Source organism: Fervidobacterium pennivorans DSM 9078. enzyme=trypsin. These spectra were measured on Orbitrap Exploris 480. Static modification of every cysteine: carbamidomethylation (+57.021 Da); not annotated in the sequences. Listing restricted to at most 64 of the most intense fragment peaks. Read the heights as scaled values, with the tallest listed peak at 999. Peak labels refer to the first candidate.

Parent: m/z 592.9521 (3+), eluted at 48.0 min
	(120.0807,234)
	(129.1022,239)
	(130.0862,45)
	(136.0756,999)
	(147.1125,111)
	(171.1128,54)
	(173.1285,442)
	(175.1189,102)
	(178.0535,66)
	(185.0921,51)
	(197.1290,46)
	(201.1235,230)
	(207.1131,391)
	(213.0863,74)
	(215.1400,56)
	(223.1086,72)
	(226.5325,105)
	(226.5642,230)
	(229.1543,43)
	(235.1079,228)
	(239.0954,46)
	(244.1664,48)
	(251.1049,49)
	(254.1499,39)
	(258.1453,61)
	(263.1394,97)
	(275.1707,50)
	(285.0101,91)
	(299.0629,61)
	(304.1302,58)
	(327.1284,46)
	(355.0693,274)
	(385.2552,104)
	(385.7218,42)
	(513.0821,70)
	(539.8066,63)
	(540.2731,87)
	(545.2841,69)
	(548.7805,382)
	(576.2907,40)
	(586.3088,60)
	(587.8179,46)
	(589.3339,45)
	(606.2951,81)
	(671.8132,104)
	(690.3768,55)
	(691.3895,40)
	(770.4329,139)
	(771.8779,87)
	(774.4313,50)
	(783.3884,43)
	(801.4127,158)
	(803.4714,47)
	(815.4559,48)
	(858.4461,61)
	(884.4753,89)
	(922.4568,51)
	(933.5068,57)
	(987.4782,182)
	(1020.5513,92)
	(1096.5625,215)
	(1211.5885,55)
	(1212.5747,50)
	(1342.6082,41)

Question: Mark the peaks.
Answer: [(175.1189, "y1 +R"), (385.2552, "y3 +PI"), (545.2841, "y4 +C"), (770.4329, "y6 +PK"), (385.7218, "y6²⁺"), (884.4753, "y7 +N"), (1096.5625, "y9 +PD"), (548.7805, "y9²⁺"), (1211.5885, "y10 +D"), (606.2951, "y10²⁺"), (1342.6082, "y11 +M"), (671.8132, "y11²⁺"), (771.8779, "y13²⁺ +SL"), (235.1079, "b2 +YA"), (540.2731, "y9-NH3²⁺"), (304.1302, "b3-H2O"), (207.1131, "a2"), (173.1285, "int. SL-CO"), (185.0921, "int. DP-CO"), (201.1235, "int. SL"), (213.0863, "int. DP"), (327.1284, "int. PDN"), (136.0756, "immonium Y")]

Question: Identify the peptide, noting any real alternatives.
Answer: YASLMDPDNPKCPIR
Confidence: confident
Competing matches: none